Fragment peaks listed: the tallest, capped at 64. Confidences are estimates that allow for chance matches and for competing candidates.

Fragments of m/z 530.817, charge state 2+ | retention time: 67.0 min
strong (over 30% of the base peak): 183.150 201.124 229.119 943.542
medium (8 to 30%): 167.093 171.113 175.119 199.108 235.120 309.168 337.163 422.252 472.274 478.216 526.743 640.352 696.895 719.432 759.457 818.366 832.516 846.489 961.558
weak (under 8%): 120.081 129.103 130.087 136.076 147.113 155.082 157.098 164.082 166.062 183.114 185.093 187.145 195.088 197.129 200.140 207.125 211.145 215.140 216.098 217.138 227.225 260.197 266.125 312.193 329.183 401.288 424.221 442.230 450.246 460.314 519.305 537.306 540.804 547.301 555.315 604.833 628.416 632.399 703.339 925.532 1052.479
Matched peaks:
* 147.113 = y1 +K
* 260.197 = y2 +L
* 460.314 = y4 +SL
* 632.399 = y6 +TA
* 719.432 = y7 +S
* 832.516 = y8 +L
* 961.558 = y9 +E
* 229.119 = b2 +VE
* 129.103 = y1-H2O
* 130.087 = y1-NH3
* 943.542 = y9-H2O
* 472.274 = y9-H2O 2+
* 201.124 = a2
Proposed peptides:
  VELSTASLLK (confidence 99%)
Bonds covered: 7 of 9
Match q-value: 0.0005
Probably co-isolated: TPIAAGHPSMNLLLR (3+, m/z 530.97): y1 175.119, b2 199.108, b3 312.193, y3 401.288, y5 628.416, y6 759.457, y7 846.489

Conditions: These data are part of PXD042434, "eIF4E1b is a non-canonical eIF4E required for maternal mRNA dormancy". Taxon: Danio rerio. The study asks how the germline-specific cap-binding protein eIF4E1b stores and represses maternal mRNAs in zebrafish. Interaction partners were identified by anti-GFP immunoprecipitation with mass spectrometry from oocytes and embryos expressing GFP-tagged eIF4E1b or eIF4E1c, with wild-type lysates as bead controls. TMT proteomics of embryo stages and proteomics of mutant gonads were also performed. The proteins underwent trypsin digestion. The technique used to fragment the peptides was HCD.